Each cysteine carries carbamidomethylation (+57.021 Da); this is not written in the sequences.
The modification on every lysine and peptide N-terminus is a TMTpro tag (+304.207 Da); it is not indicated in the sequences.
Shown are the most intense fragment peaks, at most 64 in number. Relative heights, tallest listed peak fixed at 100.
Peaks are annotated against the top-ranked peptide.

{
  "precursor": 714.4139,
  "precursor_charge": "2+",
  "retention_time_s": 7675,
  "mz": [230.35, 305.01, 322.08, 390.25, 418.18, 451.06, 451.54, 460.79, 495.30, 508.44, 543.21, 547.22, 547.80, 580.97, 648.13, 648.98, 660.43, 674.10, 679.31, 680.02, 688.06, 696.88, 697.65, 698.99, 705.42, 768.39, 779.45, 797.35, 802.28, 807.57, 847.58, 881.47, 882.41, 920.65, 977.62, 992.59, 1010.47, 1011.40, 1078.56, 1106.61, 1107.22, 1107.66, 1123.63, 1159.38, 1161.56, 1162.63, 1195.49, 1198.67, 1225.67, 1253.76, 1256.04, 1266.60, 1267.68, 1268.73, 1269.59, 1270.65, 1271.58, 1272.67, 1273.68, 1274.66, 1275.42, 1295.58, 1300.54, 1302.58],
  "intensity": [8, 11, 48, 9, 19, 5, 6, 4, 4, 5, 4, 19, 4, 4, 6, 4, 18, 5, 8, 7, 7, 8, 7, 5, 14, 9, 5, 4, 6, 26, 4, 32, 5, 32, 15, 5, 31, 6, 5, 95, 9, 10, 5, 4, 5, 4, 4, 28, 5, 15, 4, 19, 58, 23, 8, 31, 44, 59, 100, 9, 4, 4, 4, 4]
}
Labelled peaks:
- y2, 322.08
- y3, 451.06
- y6, 768.39
- y7, 881.47
- y8, 1010.47
- b1, 418.18
- b2, 547.22
- b3, 660.43
- b4, 807.57
- b5, 920.65
- b6, 977.62
- b7, 1106.61
- b8, 1253.76
- y2-NH3, 305.01
- y8-H2O, 992.59
- a1, 390.25
- a4, 779.45
- a7, 1078.56
- a8, 1225.67
- precursor-H2O²⁺, 705.42
- y7+i, 882.41
- y8+i, 1011.40
Peptide call: LELFLGEFR (0.99)
Modified residues: only the fixed ones
Precursor mass error: -0.9 ppm
Share of listed intensity explained: 44%
Bonds covered: 8 of 8
Organism: Mus musculus
Measured neutral mass: 1426.813 Da
Specificity: one end was not made by the enzyme
Order not fixed by the main ion series: none

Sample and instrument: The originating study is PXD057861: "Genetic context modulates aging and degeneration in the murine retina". Species sampled: Mus musculus. Sample conditions: material: retina; mixed conditions: nine mouse strains at 4, 12 and 18 months, both sexes, plus pooled carrier channel. Proteolysis: trypsin. Note that the data were acquired on Orbitrap Eclipse with CID fragmentation. Low-resolution MS/MS; allow 0.5 m/z on fragment masses.